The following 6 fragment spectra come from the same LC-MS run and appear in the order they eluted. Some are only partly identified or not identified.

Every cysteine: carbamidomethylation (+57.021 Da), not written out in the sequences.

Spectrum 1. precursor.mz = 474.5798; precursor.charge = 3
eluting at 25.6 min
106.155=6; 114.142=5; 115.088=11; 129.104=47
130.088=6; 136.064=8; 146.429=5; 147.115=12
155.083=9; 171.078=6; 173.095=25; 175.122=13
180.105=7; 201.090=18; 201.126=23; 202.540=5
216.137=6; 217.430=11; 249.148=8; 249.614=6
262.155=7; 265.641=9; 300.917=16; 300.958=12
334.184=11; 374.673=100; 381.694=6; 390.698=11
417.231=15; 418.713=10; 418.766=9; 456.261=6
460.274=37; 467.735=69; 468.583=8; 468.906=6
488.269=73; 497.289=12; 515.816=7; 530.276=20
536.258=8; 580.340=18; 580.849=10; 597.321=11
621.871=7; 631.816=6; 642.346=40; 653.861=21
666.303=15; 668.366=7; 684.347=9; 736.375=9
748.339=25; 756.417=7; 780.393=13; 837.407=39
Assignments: y1 175.122, y2 262.155, y5 530.276, y5^2 265.641, y7 780.393, y7^2 390.698, y8 837.407, y9^2 467.735, b3 417.231, b4 488.269, b6 642.346, y6-NH3 666.303, y7-H2O^2 381.694, a4 460.274, prec-NH3^3 468.906
First choice: RPYAPGPH[Oxidation]GPNSR (prob. 60%); or RPYAPGP[Oxidation]HGPNSR (prob. 10%); or none of these (prob. 30%)
Precursor neutral mass: 1420.718 Da

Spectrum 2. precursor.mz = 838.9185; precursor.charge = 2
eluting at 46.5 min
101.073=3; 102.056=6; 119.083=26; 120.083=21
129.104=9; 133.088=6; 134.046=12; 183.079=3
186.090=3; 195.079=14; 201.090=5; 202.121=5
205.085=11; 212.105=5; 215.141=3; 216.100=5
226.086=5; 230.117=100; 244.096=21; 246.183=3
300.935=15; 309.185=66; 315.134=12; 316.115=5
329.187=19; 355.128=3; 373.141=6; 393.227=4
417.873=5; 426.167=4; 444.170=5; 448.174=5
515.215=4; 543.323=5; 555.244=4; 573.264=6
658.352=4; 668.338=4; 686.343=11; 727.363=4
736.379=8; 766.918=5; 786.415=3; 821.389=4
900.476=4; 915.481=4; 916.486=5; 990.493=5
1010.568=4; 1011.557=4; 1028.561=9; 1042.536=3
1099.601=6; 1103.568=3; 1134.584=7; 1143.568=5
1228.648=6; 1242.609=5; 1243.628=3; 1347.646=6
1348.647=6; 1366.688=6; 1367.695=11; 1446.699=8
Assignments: y1 134.046, y2 205.085, y4 448.174, y9 990.493, y10 1103.568, y12 1347.646, y13 1446.699, b2 230.117, b3 329.187, b5 573.264, b6 686.343, b8 915.481, b9 1028.561, b10 1099.601, b11 1228.648, b13^2 736.379, y3-H2O 316.115, b2-H2O 212.105, b5-H2O 555.244, b6-H2O 668.338, b9-H2O 1010.568, b9-NH3 1011.557, b13-H2O^2 727.363, a2 202.121, a6 658.352, internal AE-H2O 183.079, internal AE 201.090, internal TL 215.141, internal EN-CO 216.100, internal EN-H2O 226.086, internal EN 244.096, internal AEN 315.134, internal ENE-H2O 355.128, internal ENE 373.141, Imm-Q 101.073, Imm-E 102.056, b8 isotope 916.486, y12 isotope 1348.647
First choice: TQVDELKTLAENEAD at M+1 (prob. 99%)
Modifications: none
Protein: Uncharacterized protein (CKN69_04945, A0A7Z8G5R7)
Precursor neutral mass: 1675.822 Da (M+1 peak)

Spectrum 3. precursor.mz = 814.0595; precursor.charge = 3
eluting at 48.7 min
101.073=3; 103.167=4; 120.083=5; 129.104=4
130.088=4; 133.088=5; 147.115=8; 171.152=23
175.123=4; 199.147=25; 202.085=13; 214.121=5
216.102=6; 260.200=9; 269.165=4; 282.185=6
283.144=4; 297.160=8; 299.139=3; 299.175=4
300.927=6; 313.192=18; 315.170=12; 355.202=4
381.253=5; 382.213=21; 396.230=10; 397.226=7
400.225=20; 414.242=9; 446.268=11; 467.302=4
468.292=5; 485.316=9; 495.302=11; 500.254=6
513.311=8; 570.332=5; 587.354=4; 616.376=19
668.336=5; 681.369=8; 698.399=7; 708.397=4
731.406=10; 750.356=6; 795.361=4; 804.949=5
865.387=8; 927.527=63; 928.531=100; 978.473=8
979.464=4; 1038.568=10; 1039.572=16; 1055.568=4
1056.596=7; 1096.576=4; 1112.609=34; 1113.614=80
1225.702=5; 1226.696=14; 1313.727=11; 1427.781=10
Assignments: y6 750.356, y7 865.387, y8 978.473, b2 216.102, y3-NH3 400.225, b3-H2O 299.139
First choice: TNTVADRDM[Oxidation]QAQLLDSMDLER at M+2 (prob. 45%); or none of these (prob. 55%)
Precursor neutral mass: 2439.157 Da (M+2 peak)

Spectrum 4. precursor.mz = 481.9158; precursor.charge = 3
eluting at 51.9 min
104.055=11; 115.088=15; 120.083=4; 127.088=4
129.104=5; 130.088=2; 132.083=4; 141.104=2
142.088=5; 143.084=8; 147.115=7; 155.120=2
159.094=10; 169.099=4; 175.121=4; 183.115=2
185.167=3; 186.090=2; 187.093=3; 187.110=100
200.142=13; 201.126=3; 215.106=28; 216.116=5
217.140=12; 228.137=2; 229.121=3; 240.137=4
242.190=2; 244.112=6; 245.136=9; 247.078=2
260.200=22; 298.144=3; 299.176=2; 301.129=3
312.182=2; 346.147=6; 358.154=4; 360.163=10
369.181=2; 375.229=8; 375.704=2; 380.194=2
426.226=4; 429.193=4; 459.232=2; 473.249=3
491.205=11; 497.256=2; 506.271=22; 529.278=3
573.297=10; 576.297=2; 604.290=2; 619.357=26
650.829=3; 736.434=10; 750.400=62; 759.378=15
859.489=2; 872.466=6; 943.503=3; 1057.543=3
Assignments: y1 175.121, y2 312.182, y3 426.226, y4 573.297, y5 759.378, y5^2 380.194, y6 872.466, y7 943.503, y8 1057.543, y8^2 529.278, y10^2 650.829, b2 143.084, a2 115.088, Imm-F 120.083, Imm-W 159.094
First choice: AAGWNALWFNHR at M+1 (prob. 99%)
Modifications: none
Precursor neutral mass: 1442.726 Da (M+1 peak)

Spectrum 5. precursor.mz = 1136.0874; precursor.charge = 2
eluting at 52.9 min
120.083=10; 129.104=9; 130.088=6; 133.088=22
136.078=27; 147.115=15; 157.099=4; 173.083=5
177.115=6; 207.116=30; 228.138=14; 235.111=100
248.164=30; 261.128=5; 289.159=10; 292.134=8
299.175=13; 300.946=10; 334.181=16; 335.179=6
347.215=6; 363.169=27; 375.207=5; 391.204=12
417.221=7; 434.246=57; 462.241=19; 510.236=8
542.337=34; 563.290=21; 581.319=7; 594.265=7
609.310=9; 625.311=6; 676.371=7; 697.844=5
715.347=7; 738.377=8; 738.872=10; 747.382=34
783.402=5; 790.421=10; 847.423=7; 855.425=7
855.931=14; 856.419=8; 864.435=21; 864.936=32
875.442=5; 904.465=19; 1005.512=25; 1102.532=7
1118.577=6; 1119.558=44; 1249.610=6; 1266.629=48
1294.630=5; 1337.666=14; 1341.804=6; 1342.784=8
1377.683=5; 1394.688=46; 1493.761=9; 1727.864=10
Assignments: y1 147.115, y2 248.164, y3 434.246, y4 563.290, y5 676.371, y6 790.421, y7 904.465, y8 1005.512, y9 1119.558, y10 1266.629, y11 1337.666, y12 1394.688, y12^2 697.844, y13 1493.761, y13^2 747.382, y15 1727.864, y15^2 864.435, y1-H2O 129.104, y1-NH3 130.088, y3-NH3 417.221, y9-NH3 1102.532, y10-NH3 1249.610, y10-NH3^2 625.311, y13-H2O^2 738.377, y13-NH3^2 738.872, y15-H2O^2 855.425, internal VG 157.099, internal YA-CO 207.116, internal NL 228.138, internal YA 235.111, internal AVGA 299.175, internal YAV 334.181, internal FNT 363.169, internal VGAF 375.207, internal YAVG 391.204, Imm-F 120.083, Imm-Y 136.078, y15-H2O^2 isotope 855.931, y15^2 isotope 864.936
First choice: AREGKYAVGAFNTNNLEWTK at M+2 (prob. 99%)
Modifications: none
Protein: Fructose-1,6-bisphosphate aldolase, class II (fba, A0A2R7ZQQ4)
Precursor neutral mass: 2270.160 Da (M+2 peak)

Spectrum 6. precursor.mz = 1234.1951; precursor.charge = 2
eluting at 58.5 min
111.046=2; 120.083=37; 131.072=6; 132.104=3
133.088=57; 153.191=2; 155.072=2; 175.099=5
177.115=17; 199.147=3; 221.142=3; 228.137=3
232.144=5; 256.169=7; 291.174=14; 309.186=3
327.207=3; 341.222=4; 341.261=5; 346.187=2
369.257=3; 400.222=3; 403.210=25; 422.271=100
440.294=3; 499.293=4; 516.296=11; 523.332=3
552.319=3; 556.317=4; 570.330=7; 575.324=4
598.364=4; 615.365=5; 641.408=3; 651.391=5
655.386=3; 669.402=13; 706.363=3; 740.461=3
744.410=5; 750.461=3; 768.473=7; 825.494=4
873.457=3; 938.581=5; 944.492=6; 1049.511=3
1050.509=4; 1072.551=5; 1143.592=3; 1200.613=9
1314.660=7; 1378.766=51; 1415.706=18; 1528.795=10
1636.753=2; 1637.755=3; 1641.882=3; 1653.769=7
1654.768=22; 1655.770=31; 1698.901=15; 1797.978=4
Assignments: y2 232.144, y3 346.187, y4 403.210, y5 516.296, y6 615.365, y7 744.410, y8 873.457, y9 944.492, y10 1072.551, y11 1143.592, y12 1200.613, y13 1314.660, y14 1415.706, y15 1528.795, y16 1641.882, y17 1698.901, y18 1797.978, b2 199.147, b3 256.169, b4 369.257, b5 440.294, b7 598.364, b8 669.402, b9 768.473, b10 825.494, b11 938.581, b6-H2O 523.332, b8-H2O 651.391, b9-H2O 750.461, a4 341.261, a8 641.408, internal GAV 228.137, internal VGIA 341.222
First choice: VVGIATGAVGLITNGAQAEEVIGNGR at M+1 (prob. 99%)
Modifications: none
Precursor neutral mass: 2466.376 Da (M+1 peak)

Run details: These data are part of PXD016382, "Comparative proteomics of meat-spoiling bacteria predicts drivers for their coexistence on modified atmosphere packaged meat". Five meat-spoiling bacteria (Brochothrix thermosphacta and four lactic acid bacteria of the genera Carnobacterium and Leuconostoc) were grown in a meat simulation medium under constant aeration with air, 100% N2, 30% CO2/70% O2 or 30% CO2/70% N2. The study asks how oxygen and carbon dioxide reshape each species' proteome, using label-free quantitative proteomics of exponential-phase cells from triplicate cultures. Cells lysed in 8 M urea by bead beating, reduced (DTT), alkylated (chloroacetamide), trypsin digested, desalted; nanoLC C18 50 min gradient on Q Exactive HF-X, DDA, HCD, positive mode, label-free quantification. Sample conditions: material: bacterial cells; medium: meat simulation medium; time: exponential growth phase. The proteins were cleaved with trypsin. Fragmentation: HCD; instrument: Q Exactive HF-X.